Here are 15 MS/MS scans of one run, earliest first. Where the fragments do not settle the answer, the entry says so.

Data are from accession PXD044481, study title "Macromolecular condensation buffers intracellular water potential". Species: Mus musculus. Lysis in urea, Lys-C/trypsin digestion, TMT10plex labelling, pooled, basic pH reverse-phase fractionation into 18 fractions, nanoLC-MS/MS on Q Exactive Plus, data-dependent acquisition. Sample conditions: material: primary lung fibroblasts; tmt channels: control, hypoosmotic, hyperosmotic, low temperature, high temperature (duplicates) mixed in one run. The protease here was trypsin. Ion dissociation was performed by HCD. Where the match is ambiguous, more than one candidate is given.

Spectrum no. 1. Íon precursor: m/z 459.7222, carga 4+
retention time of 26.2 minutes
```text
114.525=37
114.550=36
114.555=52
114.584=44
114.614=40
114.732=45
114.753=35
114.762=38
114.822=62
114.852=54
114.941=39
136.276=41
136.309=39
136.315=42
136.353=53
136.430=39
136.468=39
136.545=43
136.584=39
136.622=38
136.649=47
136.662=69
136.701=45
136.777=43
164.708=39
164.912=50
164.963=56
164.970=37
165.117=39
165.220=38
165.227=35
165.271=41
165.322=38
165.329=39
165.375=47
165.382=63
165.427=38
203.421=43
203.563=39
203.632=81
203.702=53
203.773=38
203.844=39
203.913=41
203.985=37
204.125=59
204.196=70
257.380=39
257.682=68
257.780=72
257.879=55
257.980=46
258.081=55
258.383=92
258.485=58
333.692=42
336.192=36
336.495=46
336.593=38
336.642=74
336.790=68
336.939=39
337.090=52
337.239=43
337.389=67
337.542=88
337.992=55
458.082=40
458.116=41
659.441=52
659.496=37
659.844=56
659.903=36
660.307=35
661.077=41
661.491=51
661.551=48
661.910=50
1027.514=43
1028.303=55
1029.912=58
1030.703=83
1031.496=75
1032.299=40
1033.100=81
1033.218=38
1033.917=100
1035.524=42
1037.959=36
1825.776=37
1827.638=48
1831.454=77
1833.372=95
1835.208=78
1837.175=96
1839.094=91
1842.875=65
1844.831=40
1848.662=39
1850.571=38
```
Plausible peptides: unknown
Precursor neutral mass: 1834.860 Da

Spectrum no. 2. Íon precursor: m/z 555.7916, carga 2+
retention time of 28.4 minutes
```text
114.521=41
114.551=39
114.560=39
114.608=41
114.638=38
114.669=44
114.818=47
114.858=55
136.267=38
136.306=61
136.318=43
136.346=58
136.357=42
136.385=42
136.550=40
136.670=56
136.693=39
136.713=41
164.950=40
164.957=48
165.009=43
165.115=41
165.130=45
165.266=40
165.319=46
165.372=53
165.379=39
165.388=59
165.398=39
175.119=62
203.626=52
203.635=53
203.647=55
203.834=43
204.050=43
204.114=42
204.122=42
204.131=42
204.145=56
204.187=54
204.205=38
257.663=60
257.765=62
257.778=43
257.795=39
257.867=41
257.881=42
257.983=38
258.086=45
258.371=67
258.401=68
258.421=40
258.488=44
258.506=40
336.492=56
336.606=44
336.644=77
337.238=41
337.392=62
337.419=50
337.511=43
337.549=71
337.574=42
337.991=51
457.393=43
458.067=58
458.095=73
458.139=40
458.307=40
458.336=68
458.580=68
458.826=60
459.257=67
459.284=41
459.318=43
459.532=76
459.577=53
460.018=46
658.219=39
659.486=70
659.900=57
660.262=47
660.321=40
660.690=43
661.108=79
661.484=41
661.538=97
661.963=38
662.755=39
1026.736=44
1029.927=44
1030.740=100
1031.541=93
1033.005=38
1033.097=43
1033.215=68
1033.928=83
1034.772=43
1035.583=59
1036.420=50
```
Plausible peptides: unidentified
Precursor neutral mass: 1109.569 Da

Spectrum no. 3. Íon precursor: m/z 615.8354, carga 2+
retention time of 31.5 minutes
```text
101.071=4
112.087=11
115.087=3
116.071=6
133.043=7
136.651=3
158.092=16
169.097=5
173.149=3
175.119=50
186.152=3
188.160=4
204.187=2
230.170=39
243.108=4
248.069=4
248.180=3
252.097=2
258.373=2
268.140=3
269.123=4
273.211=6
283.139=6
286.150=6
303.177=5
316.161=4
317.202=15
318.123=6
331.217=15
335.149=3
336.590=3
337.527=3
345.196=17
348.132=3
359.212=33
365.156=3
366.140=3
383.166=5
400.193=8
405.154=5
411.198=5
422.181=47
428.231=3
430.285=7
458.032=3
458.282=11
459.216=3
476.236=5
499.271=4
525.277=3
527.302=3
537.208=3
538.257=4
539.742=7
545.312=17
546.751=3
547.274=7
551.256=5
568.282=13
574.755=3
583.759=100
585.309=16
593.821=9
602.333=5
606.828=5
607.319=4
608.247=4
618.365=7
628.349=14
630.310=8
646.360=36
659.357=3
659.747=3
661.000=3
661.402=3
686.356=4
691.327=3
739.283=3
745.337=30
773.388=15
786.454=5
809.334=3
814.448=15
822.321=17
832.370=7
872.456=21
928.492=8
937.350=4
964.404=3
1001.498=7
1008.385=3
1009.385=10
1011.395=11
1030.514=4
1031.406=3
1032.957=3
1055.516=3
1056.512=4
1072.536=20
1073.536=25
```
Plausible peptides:
1. [+229.1629]-EVSTPANQR (0.99)
Mods: a TMT 6/10/11-plex tag on the N-terminus | Elemental formula: C48[13C]4H88N15[15N]O18 | Theoretical neutral mass: 1229.6567 Da | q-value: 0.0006 | Protein: Collagen alpha-1(XII) chain (Col12a1, Q60847) | Residues: 767-775 | Protein's organism: Mus musculus | Precursor neutral mass: 1229.656 Da
Annotation: 101.071 -> immonium Q; 112.087 -> immonium R-NH3; 158.092 -> y1-NH3; 175.119 -> y1; 230.170 -> tag ion; 283.139 -> int(PAN); 286.150 -> y2-NH3; 303.177 -> y2; 331.217 -> a1; 359.212 -> b1; 400.193 -> y3-NH3; 411.198 -> int(PANQ); 430.285 -> a2; 458.282 -> b2; 527.302 -> b3-H2O; 545.312 -> b3; 568.282 -> y5-NH3; 585.309 -> y5; 606.828 -> precursor-H2O^2; 607.319 -> precursor-NH3^2; 618.365 -> a4; 628.349 -> b4-H2O; 646.360 -> b4; 686.356 -> y6; 773.388 -> y7; 786.454 -> a6; 814.448 -> b6; 872.456 -> y8; 928.492 -> b7
Likely co-fragmented peptide: [+229.1629]-DMAM[+15.9949]DSC[+57.0215]R, charge 2, m/z 615.76; its peaks: 335.149 -> y2; 422.181 -> y3; 476.236 -> b2; 537.208 -> y4; 547.274 -> b3; 809.334 -> b5

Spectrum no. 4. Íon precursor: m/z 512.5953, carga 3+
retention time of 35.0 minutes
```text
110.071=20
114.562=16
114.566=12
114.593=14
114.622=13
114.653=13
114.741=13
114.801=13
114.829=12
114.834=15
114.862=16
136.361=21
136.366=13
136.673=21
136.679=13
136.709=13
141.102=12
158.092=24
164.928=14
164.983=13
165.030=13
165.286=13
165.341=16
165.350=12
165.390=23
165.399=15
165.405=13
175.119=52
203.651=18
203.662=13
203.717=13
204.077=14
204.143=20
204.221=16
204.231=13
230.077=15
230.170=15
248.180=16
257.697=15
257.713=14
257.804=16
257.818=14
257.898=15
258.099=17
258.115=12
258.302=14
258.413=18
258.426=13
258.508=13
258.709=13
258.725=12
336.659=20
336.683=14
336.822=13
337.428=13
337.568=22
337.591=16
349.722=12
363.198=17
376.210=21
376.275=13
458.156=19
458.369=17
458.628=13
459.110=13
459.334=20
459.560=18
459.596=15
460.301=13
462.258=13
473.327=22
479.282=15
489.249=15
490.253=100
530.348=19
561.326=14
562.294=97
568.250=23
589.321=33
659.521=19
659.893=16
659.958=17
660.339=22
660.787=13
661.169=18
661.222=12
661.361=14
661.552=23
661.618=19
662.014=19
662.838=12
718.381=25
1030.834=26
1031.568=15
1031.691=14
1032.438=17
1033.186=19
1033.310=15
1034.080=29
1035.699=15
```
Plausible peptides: unassigned
Precursor neutral mass: 1534.764 Da

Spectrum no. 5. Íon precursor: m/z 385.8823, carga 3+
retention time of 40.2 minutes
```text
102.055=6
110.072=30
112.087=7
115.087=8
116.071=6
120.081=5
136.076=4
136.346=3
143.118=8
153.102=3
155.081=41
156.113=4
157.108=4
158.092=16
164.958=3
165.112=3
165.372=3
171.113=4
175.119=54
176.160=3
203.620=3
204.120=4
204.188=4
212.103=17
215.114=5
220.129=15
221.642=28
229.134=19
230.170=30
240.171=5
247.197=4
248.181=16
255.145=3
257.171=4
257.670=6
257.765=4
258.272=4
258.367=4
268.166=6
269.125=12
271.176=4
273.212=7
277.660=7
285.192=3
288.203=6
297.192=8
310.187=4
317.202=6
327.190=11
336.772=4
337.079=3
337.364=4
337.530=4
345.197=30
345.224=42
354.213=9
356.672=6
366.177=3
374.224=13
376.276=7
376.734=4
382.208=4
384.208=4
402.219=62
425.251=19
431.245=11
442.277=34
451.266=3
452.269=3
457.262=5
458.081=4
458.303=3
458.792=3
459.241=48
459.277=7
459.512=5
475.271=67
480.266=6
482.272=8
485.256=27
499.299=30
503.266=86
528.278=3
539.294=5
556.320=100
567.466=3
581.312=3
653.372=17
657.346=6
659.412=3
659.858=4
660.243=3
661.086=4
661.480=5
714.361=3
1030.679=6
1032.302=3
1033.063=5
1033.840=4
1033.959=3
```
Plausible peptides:
1. [+229.1629]-DGTPGGPGIR (0.99)
Mods: a TMT 6/10/11-plex tag on the N-terminus | Elemental formula: C46[13C]4H83N14[15N]O16 | Theoretical neutral mass: 1154.6247 Da | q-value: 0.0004 | Protein: Collagen alpha-1(III) chain (Col3a1, P08121) | Residues: 526-535 | Protein's organism: Mus musculus | Precursor neutral mass: 1154.625 Da
Annotation: 112.087 -> immonium R-NH3; 143.118 -> int(GI-CO); 155.081 -> int(PG); 157.108 -> y1-H2O; 158.092 -> y1-NH3; 171.113 -> int(GI); 175.119 -> y1; 212.103 -> int(PGG); 221.642 -> y4^2; 230.170 -> tag ion; 268.166 -> int(PGI); 269.125 -> int(GGPG); 271.176 -> y2-NH3; 288.203 -> y2; 317.202 -> a1; 327.190 -> y7^2; 345.197 -> b1; 345.224 -> y3; 366.177 -> int(PGGPG); 374.224 -> a2; 384.208 -> b2-H2O; 402.219 -> b2; 425.251 -> y4-NH3; 442.277 -> y4; 475.271 -> a3; 482.272 -> y5-NH3; 485.256 -> b3-H2O; 499.299 -> y5; 503.266 -> b3; 539.294 -> y6-NH3; 556.320 -> y6; 653.372 -> y7; 657.346 -> b5; 714.361 -> b6

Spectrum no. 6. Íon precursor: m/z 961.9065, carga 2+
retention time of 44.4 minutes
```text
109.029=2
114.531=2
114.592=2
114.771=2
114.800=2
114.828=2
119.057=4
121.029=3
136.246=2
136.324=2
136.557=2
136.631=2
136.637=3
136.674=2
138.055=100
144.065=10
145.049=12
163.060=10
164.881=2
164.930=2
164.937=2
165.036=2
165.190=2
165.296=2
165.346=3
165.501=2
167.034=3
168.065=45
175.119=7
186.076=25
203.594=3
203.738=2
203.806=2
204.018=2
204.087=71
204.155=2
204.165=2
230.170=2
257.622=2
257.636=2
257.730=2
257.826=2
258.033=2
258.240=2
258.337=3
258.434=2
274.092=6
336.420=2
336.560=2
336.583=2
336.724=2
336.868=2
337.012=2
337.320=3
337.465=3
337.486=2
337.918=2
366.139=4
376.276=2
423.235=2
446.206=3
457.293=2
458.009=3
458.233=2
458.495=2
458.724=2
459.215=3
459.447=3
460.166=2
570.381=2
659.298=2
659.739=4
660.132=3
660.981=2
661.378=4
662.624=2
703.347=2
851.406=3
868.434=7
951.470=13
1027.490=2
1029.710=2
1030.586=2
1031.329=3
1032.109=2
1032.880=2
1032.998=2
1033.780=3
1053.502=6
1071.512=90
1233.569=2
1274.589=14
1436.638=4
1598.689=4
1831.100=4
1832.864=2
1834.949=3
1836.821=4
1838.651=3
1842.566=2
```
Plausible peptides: unidentified
Precursor neutral mass: 1921.798 Da

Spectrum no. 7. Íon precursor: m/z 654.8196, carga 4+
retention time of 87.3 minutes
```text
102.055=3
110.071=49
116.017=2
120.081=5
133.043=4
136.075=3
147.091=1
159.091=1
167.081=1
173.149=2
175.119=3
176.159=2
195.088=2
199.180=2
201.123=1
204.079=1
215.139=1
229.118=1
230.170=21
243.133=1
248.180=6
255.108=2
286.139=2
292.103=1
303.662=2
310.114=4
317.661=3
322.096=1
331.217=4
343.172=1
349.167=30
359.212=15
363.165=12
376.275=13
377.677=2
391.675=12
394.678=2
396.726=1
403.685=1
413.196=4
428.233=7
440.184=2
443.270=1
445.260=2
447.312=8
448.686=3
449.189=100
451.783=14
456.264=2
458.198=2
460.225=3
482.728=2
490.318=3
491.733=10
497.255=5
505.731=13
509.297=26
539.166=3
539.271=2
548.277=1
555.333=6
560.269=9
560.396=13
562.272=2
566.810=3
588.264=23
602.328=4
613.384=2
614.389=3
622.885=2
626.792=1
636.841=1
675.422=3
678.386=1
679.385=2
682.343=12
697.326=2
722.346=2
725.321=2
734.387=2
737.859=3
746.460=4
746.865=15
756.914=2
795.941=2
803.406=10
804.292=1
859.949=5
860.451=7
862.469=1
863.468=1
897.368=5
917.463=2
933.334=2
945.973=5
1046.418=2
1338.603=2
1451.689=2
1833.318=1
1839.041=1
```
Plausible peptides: no peptide assigned
Precursor neutral mass: 2615.249 Da

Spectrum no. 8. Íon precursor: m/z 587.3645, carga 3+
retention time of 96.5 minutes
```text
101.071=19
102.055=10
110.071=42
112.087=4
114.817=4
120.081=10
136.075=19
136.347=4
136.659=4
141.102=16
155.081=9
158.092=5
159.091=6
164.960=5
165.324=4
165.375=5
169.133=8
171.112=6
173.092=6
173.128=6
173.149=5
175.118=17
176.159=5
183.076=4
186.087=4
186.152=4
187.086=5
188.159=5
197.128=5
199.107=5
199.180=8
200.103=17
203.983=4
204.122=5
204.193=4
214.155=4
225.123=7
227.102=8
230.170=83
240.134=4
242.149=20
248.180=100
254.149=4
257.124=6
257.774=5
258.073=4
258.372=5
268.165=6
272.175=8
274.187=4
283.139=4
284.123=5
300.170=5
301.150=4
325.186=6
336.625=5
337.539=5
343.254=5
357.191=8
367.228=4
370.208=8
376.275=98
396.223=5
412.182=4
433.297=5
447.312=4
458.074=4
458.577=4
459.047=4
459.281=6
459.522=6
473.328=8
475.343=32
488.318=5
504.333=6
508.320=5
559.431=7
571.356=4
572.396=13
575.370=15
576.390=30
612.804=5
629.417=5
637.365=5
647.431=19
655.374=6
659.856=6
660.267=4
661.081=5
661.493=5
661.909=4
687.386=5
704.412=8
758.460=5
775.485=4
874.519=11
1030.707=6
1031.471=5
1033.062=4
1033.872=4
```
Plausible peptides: no confident match
Precursor neutral mass: 1759.072 Da

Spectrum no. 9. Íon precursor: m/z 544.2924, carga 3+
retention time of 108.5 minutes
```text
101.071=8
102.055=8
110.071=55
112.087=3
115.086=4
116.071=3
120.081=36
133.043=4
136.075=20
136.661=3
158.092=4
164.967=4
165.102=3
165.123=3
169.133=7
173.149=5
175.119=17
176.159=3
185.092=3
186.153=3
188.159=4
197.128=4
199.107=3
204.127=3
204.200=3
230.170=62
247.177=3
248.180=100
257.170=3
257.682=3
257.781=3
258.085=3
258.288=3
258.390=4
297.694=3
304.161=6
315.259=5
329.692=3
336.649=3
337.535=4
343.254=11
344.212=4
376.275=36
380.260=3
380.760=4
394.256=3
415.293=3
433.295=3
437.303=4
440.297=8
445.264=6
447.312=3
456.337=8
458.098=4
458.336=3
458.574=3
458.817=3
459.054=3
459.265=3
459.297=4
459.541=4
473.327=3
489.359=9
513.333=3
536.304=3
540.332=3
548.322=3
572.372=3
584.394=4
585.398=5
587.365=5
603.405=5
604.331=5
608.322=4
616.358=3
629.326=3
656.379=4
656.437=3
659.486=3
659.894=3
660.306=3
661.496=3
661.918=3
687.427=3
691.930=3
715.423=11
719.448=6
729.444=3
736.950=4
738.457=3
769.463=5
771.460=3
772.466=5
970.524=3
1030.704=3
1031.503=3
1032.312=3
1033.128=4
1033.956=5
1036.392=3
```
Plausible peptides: not identified
Precursor neutral mass: 1629.855 Da

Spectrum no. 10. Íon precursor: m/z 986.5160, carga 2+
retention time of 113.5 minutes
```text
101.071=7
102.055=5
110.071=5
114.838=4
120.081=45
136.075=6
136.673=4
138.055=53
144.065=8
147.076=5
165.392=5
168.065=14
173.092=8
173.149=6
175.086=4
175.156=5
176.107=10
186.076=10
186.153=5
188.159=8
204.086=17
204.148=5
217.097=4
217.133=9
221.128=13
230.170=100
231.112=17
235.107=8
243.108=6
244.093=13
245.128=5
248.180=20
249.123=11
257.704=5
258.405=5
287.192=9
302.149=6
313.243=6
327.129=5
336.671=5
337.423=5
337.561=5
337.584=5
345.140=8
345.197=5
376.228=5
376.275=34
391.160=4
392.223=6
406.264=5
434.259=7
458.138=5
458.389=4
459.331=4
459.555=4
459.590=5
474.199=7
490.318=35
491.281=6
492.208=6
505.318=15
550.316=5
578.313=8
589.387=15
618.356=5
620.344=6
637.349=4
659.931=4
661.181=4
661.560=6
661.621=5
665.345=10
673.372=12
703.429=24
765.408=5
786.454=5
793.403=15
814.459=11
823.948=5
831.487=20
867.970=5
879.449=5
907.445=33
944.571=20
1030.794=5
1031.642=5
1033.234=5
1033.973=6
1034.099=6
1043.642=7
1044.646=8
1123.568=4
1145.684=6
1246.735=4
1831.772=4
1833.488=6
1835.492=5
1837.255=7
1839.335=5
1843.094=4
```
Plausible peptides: unassigned
Precursor neutral mass: 1971.017 Da

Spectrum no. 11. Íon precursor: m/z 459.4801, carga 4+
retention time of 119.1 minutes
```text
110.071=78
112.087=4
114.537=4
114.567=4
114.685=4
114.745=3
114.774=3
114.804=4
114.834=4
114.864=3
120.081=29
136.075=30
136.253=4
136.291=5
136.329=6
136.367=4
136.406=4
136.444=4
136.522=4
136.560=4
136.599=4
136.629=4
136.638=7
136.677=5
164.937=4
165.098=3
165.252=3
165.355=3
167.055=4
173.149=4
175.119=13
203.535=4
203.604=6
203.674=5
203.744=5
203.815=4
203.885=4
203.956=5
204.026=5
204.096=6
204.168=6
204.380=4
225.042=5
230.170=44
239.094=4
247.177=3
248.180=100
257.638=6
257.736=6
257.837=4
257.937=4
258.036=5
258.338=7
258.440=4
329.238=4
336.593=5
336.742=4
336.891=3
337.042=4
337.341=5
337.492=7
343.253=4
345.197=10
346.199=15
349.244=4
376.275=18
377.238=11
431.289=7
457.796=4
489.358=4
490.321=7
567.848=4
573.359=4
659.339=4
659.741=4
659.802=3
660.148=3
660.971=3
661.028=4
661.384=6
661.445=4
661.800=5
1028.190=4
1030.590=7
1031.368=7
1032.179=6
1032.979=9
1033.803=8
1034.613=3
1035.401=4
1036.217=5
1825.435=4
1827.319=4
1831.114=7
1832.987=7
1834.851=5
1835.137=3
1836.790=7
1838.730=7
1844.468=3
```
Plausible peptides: no reliable match
Precursor neutral mass: 1833.891 Da

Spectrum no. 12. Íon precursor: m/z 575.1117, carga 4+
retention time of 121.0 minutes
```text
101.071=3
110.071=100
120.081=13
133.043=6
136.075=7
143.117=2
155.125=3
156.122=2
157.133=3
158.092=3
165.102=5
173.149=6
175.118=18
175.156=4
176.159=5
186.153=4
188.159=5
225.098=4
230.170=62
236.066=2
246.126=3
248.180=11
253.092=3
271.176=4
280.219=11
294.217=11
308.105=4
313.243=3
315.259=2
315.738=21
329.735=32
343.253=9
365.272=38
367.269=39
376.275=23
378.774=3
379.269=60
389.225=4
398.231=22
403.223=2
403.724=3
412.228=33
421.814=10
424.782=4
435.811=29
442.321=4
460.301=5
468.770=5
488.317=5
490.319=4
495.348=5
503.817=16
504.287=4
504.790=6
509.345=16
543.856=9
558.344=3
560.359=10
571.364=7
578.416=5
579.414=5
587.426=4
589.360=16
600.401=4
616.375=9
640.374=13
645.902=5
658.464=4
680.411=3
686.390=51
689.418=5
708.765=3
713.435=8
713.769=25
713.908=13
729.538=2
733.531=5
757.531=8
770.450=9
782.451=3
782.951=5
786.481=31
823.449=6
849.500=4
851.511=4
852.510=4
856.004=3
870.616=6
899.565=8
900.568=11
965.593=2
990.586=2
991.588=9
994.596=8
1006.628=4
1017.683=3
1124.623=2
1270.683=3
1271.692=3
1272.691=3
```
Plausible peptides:
1. [+229.1629]-K[+229.1629]AVIFC[+57.0215]LSADK[+229.1629]K[+229.1629] as its M+1 isotope (0.90)
Mods: a TMT 6/10/11-plex tag on the N-terminus, a TMT 6/10/11-plex tag on K1, carbamidomethylation on C6, a TMT 6/10/11-plex tag on K11 and a TMT 6/10/11-plex tag on K12 | Elemental formula: C94[13C]16H186N20[15N]4O25S | Theoretical neutral mass: 2295.4160 Da | Precursor neutral mass: 2296.418 Da (M+1 peak)
Annotation: 120.081 -> immonium F; 133.043 -> immonium C(cam); 230.170 -> tag ion; 294.217 -> b1^2; 329.735 -> b2^2; 367.269 -> y2^2; 376.275 -> y1; 379.269 -> b3^2; 424.782 -> y3^2; 435.811 -> b4^2; 460.301 -> y4^2; 503.817 -> y5^2; 509.345 -> b5^2; 560.359 -> y6^2; 587.426 -> b1; 589.360 -> b6^2; 640.374 -> y7^2; 645.902 -> b7^2; 658.464 -> b2; 680.411 -> b8-H2O^2; 689.418 -> b8^2; 713.908 -> y8^2; 729.538 -> a3; 733.531 -> y2; 757.531 -> b3; 770.450 -> y9^2; 782.451 -> b10^2; 782.951 -> b10^2 iso1; 870.616 -> b4; 1006.628 -> y5; 1017.683 -> b5

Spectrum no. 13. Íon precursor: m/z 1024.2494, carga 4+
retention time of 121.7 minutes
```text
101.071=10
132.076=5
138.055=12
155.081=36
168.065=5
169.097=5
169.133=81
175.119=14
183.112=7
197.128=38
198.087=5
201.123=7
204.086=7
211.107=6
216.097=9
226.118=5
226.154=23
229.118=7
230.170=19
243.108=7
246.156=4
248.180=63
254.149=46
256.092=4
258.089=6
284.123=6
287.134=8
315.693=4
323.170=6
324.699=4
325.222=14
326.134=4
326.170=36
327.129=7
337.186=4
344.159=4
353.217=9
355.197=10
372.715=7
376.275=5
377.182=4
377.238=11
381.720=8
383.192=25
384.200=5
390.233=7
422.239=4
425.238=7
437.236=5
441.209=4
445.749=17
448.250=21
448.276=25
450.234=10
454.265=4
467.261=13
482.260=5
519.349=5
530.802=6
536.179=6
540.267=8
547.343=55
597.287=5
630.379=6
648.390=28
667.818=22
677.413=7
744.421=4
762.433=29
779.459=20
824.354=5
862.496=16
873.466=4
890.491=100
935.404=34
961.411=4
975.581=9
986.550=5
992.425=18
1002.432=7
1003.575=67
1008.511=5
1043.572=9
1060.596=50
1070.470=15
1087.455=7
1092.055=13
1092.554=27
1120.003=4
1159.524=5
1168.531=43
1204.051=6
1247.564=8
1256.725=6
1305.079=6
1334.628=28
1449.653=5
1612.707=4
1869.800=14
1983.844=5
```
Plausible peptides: no peptide assigned
Precursor neutral mass: 4092.968 Da

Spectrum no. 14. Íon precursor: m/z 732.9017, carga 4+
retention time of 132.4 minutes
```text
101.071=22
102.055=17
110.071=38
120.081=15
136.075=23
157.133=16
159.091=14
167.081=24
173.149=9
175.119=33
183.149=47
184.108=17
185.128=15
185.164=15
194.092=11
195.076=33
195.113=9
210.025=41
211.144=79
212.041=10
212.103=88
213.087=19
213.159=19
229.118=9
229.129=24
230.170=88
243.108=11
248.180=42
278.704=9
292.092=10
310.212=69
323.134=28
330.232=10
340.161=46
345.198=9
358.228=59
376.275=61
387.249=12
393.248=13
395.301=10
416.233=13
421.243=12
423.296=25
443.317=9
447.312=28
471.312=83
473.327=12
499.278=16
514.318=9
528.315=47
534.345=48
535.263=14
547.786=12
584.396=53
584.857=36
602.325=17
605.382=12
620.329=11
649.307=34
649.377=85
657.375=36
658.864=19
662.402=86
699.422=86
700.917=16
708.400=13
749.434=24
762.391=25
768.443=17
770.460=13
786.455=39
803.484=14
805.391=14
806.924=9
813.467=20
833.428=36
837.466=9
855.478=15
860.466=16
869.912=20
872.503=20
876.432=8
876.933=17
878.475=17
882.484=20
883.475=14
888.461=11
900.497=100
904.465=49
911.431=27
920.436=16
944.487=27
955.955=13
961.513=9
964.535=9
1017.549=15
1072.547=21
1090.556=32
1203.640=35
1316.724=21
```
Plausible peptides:
1. [+229.1629]-QLIDSNPNQPLVILEM[+15.9949]ESGASAK[+229.1629] (0.99)
Mods: a TMT 6/10/11-plex tag on the N-terminus, oxidation on M16 and a TMT 6/10/11-plex tag on K23 | Elemental formula: C121[13C]8H216N30[15N]2O42S | Theoretical neutral mass: 2927.5680 Da | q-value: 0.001 | Protein: Alanine--tRNA ligase, cytoplasmic (Aars1, Q8BGQ7) | Residues: 847-869 | Protein's organism: Mus musculus | Precursor neutral mass: 2927.578 Da
Annotation: 101.071 -> immonium Q; 102.055 -> immonium E; 230.170 -> tag ion; 310.212 -> int(PLV); 330.232 -> a1; 340.161 -> int(PNQ); 358.228 -> b1; 376.275 -> y1; 423.296 -> int(PLVI); 443.317 -> a2; 447.312 -> y2; 471.312 -> b2; 534.345 -> y3; 584.396 -> b3; 605.382 -> y4; 662.402 -> y5; 699.422 -> b4; 749.434 -> y6; 768.443 -> b5-H2O; 786.455 -> b5; 860.466 -> y7-H2O; 872.503 -> a6; 878.475 -> y7; 882.484 -> b6-H2O; 883.475 -> b6-NH3; 900.497 -> b6; 961.513 -> y8-CH4SO; 1090.556 -> y9-CH4SO; 1203.640 -> y10-CH4SO; 1316.724 -> y11-CH4SO

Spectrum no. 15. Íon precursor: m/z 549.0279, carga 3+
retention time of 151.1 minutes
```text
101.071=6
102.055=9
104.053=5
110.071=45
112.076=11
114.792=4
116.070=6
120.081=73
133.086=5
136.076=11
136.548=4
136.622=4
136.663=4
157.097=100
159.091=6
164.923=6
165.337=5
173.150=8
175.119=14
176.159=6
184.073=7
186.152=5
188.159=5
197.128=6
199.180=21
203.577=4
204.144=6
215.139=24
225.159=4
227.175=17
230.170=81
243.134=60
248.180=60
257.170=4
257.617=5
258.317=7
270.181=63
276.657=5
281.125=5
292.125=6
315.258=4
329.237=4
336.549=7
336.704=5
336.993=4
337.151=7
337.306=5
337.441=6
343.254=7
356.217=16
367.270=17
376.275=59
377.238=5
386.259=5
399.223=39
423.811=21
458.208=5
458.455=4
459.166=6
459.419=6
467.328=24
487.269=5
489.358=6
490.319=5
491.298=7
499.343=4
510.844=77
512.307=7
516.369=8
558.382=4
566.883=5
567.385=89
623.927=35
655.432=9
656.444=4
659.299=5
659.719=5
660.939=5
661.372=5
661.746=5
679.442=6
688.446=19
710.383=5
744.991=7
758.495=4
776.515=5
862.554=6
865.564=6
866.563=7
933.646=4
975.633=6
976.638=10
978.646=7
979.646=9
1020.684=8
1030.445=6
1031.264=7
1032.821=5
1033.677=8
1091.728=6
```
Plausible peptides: unknown
Precursor neutral mass: 1644.062 Da